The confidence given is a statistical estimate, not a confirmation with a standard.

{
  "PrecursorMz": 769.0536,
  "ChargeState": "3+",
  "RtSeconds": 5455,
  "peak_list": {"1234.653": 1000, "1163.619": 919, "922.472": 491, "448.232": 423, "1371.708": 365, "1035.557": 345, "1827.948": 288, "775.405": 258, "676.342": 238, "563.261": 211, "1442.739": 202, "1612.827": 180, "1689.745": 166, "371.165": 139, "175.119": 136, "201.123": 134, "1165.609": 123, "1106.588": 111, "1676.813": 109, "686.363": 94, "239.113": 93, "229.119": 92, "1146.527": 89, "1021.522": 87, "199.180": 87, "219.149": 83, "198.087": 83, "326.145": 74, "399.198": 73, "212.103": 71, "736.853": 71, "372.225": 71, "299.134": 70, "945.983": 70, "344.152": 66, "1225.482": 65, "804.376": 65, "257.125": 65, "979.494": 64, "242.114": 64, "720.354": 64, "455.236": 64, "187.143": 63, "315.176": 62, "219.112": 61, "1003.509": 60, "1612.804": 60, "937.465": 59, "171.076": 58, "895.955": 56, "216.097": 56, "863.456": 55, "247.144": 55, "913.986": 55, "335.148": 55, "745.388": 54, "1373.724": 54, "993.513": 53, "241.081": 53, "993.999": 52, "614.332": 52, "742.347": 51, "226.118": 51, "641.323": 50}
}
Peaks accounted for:
mz,ion
175.119,y1 +R
335.148,y2 +C(+57.02)
448.232,y3 +L
563.261,y4 +D
676.342,y5 +I
775.405,y6 +V
922.472,y7 +F
1035.557,y8 +L
1106.588,y9 +A
1163.619,y10 +G
1234.653,y11 +A
1371.708,y12 +H
686.363,y12^2
1442.739,y13 +A
1676.813,y15 +SM(+15.99)
945.983,y17^2 +TL
257.125,b4
344.152,b5 +S
1612.827,y15-CH4SO
937.465,y17-NH3^2
239.113,b4-H2O
326.145,b5-H2O
198.087,internal AGS-H2O
201.123,internal LS
216.097,internal AGS
219.149,internal FV-CO
229.119,internal ID
247.144,internal FV
Leading candidate: AGAGSATLSM(+15.99)AHAGALFVIDLC(+57.02)R
Confidence: very strong, 99%
Chemical formula: C98H161N29O31S2
Explained intensity: 69%
Backbone bonds with an ion: 17 of 22
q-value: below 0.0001
Neutral mass: 2304.139 Da
Residues whose order the peaks leave open: A1-G4, T7-L8, S9-M10

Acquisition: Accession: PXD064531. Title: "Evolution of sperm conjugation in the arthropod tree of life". Recorded for this sample: organism: Cuerna striata; material: spermatostyles (pooled from several males); extract: SDS-PAGE gel slice, in-gel tryptic digest; fraction: gel slice 4. Proteins were cut into peptides with trypsin. Spectrometer: Orbitrap Fusion Lumos.